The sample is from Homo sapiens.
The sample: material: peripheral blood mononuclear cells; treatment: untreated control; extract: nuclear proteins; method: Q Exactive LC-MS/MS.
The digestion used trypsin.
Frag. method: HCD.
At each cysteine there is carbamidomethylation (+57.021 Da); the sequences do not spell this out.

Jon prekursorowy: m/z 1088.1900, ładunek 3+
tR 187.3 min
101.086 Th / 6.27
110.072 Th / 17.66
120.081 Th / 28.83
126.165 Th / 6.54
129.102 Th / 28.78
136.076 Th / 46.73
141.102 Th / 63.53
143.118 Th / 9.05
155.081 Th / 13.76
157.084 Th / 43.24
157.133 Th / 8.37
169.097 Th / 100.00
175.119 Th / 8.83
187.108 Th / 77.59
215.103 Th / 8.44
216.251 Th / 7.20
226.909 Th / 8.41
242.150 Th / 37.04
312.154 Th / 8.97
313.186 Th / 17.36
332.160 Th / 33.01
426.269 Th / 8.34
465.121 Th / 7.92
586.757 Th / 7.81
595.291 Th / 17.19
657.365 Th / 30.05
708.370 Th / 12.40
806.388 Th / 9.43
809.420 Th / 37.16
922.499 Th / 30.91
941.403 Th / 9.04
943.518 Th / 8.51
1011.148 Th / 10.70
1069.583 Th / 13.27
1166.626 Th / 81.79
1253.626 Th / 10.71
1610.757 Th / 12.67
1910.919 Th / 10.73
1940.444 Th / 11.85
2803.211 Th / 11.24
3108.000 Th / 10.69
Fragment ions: y(1) +R 175.119, y(5) 595.291, y(6) +I 708.370, y(7) +T 809.420, y(8) +L 922.499, y(9) +F 1069.583, y(10) +P 1166.626, y(14) 1610.757, y(16) +HY 1910.919, b(2) +DV 215.103, b(3) +P 312.154, a(2) 187.108, int. PA-28 141.102, int. PA 169.097, int. PAY 332.160, imm(H) 110.072, imm(F) 120.081, imm(Y) 136.076
Suggested sequence: DVPAYSQDTFKVHYENNSPFLTITSMTR via the M+1 peak, good, 90%
Elemental formula: C145H217N37O47S
Theoretical neutral mass: 3260.5448 Da
Organism: Homo sapiens
Order taken from the database: D1-V2, A4-V12, H13-Y14, E15-S18, T24-T27